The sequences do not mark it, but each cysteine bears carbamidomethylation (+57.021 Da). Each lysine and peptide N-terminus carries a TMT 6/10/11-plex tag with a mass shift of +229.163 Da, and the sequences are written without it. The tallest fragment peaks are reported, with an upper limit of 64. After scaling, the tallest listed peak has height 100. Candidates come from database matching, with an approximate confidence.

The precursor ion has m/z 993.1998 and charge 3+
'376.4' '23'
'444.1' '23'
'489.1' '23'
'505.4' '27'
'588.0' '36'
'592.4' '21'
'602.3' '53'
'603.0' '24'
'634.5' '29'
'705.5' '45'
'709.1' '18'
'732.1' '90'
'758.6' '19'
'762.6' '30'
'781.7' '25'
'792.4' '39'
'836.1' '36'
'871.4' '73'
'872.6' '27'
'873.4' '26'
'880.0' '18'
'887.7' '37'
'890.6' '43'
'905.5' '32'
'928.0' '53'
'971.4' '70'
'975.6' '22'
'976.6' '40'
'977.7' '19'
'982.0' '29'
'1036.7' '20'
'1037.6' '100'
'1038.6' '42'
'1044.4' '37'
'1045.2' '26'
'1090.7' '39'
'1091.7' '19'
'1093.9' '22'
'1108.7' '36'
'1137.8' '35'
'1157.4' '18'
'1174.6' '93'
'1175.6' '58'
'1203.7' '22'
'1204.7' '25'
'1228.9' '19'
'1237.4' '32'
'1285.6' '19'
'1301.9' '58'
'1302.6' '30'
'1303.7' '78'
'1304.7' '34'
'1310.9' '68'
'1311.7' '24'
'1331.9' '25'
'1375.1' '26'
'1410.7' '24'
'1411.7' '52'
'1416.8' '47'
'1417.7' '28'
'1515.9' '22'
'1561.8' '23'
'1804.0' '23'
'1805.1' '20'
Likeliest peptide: QYALSLANLQMVLEHFQQEEK (prob. 0.99)
Chemical formula: C128[13C]8H215N31[15N]2O39S | Precursor error: -0.3 ppm | Bonds covered: 19 of 20 | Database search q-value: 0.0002 | Observed mass: 2976.578 Da | Stretches of unproven order: Y2-A3
Ion assignments:
m/z 376.4: y1+
m/z 489.1: b7++
m/z 505.4: y2+
m/z 588.0: y7++
m/z 592.4: b3+
m/z 634.5: y3+
m/z 705.5: b4+
m/z 709.1: y9++
m/z 732.1: b11++
m/z 758.6: y10++
m/z 762.6: y4+
m/z 781.7: b12++
m/z 792.4: b5+
m/z 890.6: y5+
m/z 905.5: b6+
m/z 971.4: b15++
m/z 976.6: b7+
m/z 977.7: b7+ M+1
m/z 1037.6: y6+
m/z 1038.6: y6+ M+1
m/z 1044.4: b16++
m/z 1090.7: b8+
m/z 1091.7: b8+ M+1
m/z 1093.9: y16++
m/z 1108.7: b17++
m/z 1174.6: y7+
m/z 1175.6: y7+ M+1
m/z 1203.7: b9+
m/z 1237.4: b19++
m/z 1285.6: y8-H2O+
m/z 1301.9: b20++
m/z 1303.7: y8+
m/z 1304.7: y8+ M+1
m/z 1310.9: y20++
m/z 1331.9: b10+
m/z 1416.8: y9+
m/z 1417.7: y9+ M+1
m/z 1515.9: y10+
m/z 1561.8: b12+
m/z 1804.0: b14+
m/z 1805.1: b14+ M+1

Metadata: Species: Homo sapiens. The peptides result from digestion with trypsin. Recorded with CID fragmentation (instrument: Orbitrap Fusion Lumos). Fragment masses are of low resolution, good to about 0.5 m/z.